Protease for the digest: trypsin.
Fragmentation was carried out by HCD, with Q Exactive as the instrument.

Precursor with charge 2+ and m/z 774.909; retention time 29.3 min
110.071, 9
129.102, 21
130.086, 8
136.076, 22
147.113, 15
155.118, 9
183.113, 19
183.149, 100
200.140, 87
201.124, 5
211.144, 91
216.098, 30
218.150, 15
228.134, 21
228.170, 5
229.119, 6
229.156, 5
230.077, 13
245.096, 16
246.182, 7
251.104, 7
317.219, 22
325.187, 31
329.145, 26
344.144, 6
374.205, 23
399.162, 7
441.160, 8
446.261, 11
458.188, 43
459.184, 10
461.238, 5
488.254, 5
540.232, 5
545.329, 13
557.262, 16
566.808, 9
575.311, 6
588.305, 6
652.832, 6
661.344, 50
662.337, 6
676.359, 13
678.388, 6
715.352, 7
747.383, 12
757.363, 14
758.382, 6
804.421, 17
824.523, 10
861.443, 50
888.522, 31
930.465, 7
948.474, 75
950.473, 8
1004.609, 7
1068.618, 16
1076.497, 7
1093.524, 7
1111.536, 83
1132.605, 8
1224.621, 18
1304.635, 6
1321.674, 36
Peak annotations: 147.113 y1; 246.182 y2; 575.311 y5; 676.359 y6; 374.205 y7++; 804.421 y8; 861.443 y9; 948.474 y10; 1111.536 y11; 1224.621 y12; 1321.674 y13; 661.344 y13++; 228.134 b2; 325.187 b3; 129.102 y1-H2O; 130.086 y1-NH3; 228.170 y2-H2O; 229.156 y2-NH3; 930.465 y10-H2O; 1093.524 y11-H2O; 652.832 y13-NH3++; 200.140 a2; 183.149 int(LP-CO); 211.144 int(LP); 216.098 int(TN); 251.104 int(YS); 461.238 int(PLYS); 136.076 imm. Y
Call: NLPLYSGGATNSQVK [very strong, 99%]
Theoretical neutral mass: 1547.7944 Da
Intensity explained: 67%
Bond coverage: 11 of 14
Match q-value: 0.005
Precursor neutral mass: 1547.803 Da
Specificity: one end was not made by the enzyme
Residues whose order the peaks leave open: N1-L2, N11-Q13